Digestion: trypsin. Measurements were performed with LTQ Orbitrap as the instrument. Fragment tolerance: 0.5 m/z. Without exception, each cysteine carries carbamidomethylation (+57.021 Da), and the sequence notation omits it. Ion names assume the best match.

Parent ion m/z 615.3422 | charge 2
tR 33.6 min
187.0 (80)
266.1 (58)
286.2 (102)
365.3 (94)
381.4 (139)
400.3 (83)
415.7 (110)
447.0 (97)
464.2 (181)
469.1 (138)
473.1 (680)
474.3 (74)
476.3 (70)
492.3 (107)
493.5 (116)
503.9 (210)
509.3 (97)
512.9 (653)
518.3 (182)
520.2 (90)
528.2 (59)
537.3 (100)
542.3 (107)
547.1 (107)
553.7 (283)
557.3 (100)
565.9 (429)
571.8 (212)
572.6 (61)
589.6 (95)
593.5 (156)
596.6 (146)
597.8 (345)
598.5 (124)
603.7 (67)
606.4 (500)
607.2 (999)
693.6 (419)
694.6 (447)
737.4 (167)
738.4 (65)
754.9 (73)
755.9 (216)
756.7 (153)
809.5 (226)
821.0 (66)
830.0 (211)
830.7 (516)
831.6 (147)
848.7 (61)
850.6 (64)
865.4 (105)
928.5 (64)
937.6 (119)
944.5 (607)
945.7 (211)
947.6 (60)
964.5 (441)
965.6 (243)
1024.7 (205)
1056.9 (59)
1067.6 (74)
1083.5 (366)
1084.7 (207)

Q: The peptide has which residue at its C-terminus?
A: Lysine, K.

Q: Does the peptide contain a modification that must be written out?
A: Yes - a heavy SILAC label on K10.

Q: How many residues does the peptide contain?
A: Its length is 10 residues.

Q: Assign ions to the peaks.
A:
mz,ion
266.1,y2 +LK(+6)
365.3,y3 +V
493.5,y4 +Q
693.6,y6 +AE
830.7,y7 +H
944.5,y8 +N
473.1,y8^2
565.9,y9^2 +W
286.2,b2 +VW
400.3,b3 +N
537.3,b4 +H
737.4,b6 +AE
865.4,b7 +Q
964.5,b8 +V
476.3,y4-17
520.2,b4-17
947.6,b8-17
509.3,a4
606.4,parent-18^2
607.2,parent-17^2
738.4,b6 iso1
831.6,y7 iso1
945.7,y8 iso1
965.6,b8 iso1

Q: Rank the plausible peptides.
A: VWNHAEQVLK(+6) (99%)

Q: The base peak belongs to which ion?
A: The peak at m/z 607.2 comes from parent-17^2, that is, the whole peptide after loss of ammonia.